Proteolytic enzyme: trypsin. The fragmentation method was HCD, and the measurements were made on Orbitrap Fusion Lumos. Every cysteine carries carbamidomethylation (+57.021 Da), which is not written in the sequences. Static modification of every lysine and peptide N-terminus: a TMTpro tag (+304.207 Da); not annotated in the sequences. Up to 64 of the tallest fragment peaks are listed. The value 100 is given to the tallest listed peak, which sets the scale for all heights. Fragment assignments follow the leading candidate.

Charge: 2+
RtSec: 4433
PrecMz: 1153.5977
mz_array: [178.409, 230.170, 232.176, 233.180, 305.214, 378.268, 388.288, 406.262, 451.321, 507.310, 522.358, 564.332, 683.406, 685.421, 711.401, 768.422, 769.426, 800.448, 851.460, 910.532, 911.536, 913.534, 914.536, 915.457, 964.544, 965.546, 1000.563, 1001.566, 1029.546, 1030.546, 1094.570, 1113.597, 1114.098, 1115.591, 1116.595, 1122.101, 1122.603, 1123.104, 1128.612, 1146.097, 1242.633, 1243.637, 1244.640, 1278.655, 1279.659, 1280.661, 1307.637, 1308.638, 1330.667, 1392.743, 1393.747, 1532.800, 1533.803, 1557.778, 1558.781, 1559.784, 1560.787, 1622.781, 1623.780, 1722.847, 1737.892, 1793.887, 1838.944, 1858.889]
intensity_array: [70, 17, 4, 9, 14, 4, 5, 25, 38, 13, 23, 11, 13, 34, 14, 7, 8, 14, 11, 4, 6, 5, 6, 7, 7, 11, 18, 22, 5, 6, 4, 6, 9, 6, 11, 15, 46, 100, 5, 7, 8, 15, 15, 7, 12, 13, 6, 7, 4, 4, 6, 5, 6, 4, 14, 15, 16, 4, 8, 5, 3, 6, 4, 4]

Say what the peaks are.
451.321 [y1] | 522.358 [y2] | 685.421 [y3] | 800.448 [y4] | 913.534 [y5] | 1000.563 [y6] | 1115.591 [y7] | 1278.655 [y8] | 406.262 [b1] | 507.310 [b2] | 564.332 [b3] | 711.401 [b4] | 768.422 [b5] | 915.457 [b6] | 851.460 [b6-CH4SO] | 964.544 [b7-CH4SO] | 1242.633 [b9-CH4SO] | 1557.778 [b12-CH4SO] | 378.268 [a1] | 683.406 [a4] | 305.214 [tag ion] | 914.536 [y5 isotope] | 1001.566 [y6 isotope]

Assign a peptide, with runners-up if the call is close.
  TTGFGM[+15.9949]IYDSLDYAK, 99%

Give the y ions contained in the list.
y1, y2, y3, y4, y5, y6, y7 and y8.